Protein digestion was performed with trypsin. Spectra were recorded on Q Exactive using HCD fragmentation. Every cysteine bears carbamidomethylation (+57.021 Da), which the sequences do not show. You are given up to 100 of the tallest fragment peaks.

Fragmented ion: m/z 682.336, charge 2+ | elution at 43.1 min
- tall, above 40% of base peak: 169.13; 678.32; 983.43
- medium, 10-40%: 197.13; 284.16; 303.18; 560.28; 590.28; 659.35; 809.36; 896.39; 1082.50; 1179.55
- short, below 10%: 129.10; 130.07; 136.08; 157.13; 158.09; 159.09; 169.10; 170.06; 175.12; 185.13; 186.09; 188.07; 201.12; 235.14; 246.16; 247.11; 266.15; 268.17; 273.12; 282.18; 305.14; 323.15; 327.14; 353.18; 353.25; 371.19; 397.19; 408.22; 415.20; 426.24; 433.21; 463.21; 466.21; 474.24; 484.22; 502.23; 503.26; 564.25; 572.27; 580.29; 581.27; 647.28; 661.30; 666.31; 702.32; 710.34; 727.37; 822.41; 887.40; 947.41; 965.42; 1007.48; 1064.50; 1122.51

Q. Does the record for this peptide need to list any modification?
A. No, none.

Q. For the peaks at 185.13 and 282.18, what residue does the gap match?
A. Spacing 97.05 -> proline (P), residue mass 97.05.

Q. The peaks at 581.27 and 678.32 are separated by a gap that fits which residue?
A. The gap comes to 97.05. The residue that fits is proline (P), residue mass 97.05.

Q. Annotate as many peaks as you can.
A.
175.12  y1
246.16  y2
303.18  y3
581.27  y5
678.32  y6
809.36  y7
896.39  y8
983.43  y9
1082.50  y10
1179.55  y11
590.28  y11²⁺
185.13  b2
282.18  b3
158.09  y1-NH3
661.30  y6-NH3
965.42  y9-H2O
157.13  a2
169.10  internal AP
169.13  internal PV-CO
197.13  internal PV
266.15  internal PVS-H2O
268.17  internal APV
284.16  internal PVS
371.19  internal PVSS
502.23  internal PVSSM
136.08  imm Y

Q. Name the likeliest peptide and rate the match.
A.
1. LAPVSSMPYDGAR (confidence 0.99)

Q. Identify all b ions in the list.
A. b2 and b3.

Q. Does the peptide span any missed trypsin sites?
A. Missed cleavages: none.

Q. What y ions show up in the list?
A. y1, y2, y3, y5, y6, y7, y8, y9, y10 and y11.